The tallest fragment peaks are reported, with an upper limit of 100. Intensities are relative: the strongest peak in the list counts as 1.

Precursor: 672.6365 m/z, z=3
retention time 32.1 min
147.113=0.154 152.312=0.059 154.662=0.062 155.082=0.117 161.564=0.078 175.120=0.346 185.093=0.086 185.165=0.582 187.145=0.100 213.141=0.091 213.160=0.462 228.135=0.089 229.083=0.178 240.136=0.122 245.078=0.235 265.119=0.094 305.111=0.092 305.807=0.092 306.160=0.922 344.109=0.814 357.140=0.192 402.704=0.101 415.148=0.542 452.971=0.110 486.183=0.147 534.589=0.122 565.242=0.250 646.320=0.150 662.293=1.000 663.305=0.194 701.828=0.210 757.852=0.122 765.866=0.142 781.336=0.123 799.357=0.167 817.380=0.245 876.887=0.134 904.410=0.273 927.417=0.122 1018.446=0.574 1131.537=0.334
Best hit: (+42.01)-GEDAAQAEKFQHPGSDMR, 0.99
Elemental formula: C83H126N26O31S; Theoretical neutral mass: 2014.8803 Da; Error: +3.7 ppm; Explained intensity: 55%; Bond coverage: 11 of 17; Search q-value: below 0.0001; Precursor neutral mass: 2014.888 Da; Residues whose order the peaks leave open: G1-E2, A7-F10, G14-D16
Peak identities: 662.293 = y6, 306.160 = y2, 344.109 = b3, 415.148 = b4, 175.120 = y1, 565.242 = y5, 245.078 = internal ED, 701.828 = y12++, 357.140 = internal PGSD, 229.083 = b2, 799.357 = y7, 486.183 = b5, 765.866 = y13++, 781.336 = y7-H2O, 927.417 = y8, 155.082 = internal PG

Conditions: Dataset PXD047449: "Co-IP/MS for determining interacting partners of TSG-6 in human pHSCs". In terms of species, the sample is from Homo sapiens. Conditions of this sample: material: primary hepatic stellate cells; treatment: vehicle (PBS); time: 1 h; extract: anti-His tag co-immunoprecipitation. Protein digestion was performed with trypsin. Peptides were fragmented with HCD and the spectra were recorded on Orbitrap Fusion.